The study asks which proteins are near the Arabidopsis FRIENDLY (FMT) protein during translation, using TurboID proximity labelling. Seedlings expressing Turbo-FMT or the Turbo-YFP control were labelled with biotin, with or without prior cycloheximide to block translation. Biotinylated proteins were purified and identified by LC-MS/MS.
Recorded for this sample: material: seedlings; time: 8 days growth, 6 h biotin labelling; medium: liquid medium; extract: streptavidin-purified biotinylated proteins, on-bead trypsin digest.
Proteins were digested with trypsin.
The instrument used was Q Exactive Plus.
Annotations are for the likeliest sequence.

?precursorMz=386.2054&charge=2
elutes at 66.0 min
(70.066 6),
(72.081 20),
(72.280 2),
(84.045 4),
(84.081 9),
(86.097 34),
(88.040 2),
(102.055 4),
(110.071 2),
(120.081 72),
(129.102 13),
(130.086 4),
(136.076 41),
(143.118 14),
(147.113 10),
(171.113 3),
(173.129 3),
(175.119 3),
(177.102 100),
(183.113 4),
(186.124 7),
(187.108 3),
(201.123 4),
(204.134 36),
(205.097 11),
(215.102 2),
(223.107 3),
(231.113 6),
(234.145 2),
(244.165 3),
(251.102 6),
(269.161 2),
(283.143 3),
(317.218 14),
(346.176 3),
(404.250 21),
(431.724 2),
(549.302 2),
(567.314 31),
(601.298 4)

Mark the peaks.
147.113 y1; 204.134 y2; 317.218 y3; 404.250 y4; 567.314 y5; 205.097 b2; 129.102 y1-H2O; 130.086 y1-NH3; 186.124 y2-H2O; 187.108 y2-NH3; 549.302 y5-H2O; 177.102 a2; 143.118 int(IG-CO); 171.113 int(IG); 173.129 int(SI-CO); 183.113 int(SI-H2O); 201.123 int(SI); 223.107 int(YS-CO); 251.102 int(YS); 84.081 immonium K-NH3; 86.097 immonium L/I; 120.081 immonium F; 136.076 immonium Y

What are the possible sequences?
GFYSIGK - 0.99

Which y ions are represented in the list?
y1, y2, y3, y4 and y5.